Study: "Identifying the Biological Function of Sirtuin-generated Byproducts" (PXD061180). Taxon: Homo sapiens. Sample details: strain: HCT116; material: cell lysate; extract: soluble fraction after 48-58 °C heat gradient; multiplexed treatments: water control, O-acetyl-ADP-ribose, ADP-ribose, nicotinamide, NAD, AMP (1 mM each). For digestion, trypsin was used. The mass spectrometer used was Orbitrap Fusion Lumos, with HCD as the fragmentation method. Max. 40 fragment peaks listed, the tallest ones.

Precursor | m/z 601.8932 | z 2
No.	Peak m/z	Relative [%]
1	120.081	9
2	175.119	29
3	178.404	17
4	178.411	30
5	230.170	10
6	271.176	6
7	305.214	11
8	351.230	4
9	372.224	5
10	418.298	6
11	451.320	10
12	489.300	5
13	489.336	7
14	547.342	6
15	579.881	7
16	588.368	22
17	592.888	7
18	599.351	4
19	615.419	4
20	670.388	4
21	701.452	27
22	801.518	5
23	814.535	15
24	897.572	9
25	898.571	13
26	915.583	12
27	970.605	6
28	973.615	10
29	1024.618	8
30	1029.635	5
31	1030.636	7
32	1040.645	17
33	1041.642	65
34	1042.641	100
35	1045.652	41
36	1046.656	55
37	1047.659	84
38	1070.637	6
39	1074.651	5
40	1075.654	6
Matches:
#1 [TMTpro]-PSVLLTLR | almost certain, 99%
Mods: a TMTpro tag on the N-terminus; Theoretical neutral mass: 1201.7719 Da; Error: -0.0 ppm; Explained intensity: 22%
Assigned peaks:
175.119 → y1
701.452 → b4
588.368 → b3
814.535 → b5
915.583 → b6
305.214 → whole tag
897.572 → b6-H2O
592.888 → parent-H2O++
271.176 → y2-NH3
489.300 → b2
372.224 → y3-NH3
801.518 → y7
615.419 → y5